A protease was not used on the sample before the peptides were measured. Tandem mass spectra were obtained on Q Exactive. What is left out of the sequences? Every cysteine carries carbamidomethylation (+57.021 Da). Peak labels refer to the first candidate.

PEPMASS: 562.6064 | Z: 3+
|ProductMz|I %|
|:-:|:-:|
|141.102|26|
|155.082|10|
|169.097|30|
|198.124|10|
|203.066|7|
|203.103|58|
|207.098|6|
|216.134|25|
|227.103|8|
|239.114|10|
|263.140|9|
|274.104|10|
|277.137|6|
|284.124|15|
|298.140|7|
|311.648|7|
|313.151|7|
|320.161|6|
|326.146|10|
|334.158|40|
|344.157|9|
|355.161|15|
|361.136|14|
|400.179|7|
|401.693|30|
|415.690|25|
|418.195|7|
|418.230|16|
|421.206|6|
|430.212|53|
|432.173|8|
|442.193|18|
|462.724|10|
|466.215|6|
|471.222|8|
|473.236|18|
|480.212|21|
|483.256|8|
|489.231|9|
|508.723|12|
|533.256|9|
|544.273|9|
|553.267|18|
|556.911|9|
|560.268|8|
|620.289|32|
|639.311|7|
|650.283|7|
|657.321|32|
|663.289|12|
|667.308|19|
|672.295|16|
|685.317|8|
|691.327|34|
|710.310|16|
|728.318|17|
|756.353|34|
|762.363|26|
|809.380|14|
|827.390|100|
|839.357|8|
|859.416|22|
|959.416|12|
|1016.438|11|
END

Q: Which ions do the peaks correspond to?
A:
ion	m/z
y2	203.103
y4	418.230
y5	533.256
y6	620.289
y7	691.327
y8	762.363
y9	859.416
y9(2+)	430.212
b2	155.082
b3	284.124
b4	355.161
b5	483.256
b7	685.317
b8	756.353
b9	827.390
b10(2+)	462.724
y9-H2O(2+)	421.206
y14-H2O(2+)	657.321
b6-NH3	553.267
b6-NH3(2+)	277.137
b7-H2O	667.308
b7-H2O(2+)	334.158
b9-H2O	809.380
internal AP-CO	141.102
internal AP	169.097
internal KS-H2O	198.124
internal SD	203.066
internal KS	216.134
internal PE	227.103
internal SDA	274.104
internal PEA	298.140
internal ASDS	361.136
internal SDSK	418.195
internal PAASD	442.193

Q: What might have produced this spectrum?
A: GPEAKSDAAPAASDSKPS
How sure: 99%